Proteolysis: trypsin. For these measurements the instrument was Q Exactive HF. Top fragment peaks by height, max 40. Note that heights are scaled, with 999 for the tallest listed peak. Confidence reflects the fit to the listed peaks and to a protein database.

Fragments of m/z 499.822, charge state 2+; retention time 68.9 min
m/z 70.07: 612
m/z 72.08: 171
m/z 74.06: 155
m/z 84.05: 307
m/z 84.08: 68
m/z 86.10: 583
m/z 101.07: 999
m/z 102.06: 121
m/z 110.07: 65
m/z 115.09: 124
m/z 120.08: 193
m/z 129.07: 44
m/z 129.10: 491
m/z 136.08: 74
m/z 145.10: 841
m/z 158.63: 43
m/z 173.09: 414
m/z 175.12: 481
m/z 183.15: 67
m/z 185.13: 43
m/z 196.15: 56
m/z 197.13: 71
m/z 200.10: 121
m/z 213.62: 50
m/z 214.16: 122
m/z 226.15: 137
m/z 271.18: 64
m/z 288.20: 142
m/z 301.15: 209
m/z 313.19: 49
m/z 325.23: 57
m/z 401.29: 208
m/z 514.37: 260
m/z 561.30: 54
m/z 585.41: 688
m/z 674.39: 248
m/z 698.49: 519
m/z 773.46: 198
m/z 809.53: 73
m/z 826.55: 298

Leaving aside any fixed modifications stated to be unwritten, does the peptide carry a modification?
No.

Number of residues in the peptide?
Length: 9 residues.

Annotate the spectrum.
175.12	y1
288.20	y2
401.29	y3
514.37	y4
585.41	y5
698.49	y6
826.55	y7
173.09	b2
301.15	b3
271.18	y2-NH3
809.53	y7-NH3
74.06	a1
145.10	a2
185.13	LA internal
200.10	AQ internal
313.19	AQL internal
84.05	imm(Q-NH3)
86.10	imm(L/I)
101.07	imm(Q)

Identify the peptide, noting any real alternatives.
TAQLALLLR
Probability: 0.99

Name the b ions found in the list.
b2 and b3.

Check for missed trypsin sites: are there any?
Missed cleavages: none.

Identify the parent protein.
Adenosylhomocysteinase (NMQ05_17765, A0ACD4B636, Microbacterium maritypicum), residues 121 to 129 (not unique: other genes encoding it, 3).